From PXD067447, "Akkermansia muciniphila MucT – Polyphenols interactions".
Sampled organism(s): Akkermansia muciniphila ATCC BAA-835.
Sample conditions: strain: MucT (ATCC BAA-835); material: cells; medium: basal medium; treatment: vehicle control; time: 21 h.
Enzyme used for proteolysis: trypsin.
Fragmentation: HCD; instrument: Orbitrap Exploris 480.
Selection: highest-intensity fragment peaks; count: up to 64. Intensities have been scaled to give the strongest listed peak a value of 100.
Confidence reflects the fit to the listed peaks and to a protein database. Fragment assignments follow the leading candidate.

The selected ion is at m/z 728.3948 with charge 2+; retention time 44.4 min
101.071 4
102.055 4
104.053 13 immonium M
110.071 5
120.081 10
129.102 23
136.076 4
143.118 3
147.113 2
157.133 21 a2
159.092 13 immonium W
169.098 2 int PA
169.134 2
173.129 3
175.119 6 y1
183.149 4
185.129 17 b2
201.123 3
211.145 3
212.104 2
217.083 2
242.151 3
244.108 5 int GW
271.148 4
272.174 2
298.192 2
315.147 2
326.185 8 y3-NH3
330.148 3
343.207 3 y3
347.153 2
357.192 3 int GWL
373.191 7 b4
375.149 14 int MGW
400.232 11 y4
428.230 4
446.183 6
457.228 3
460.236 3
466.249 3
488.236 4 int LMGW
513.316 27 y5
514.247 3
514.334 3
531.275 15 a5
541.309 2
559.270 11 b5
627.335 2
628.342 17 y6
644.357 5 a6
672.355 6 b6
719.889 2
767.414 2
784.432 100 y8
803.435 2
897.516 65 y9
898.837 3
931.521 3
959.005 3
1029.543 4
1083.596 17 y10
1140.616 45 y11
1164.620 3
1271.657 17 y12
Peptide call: ALMGWLGVDLGPAR, probability 99%
PTMs: none; Formula: C66H106N18O17S; Calculated monoisotopic mass: 1454.7704 Da; Share of listed intensity explained: 76%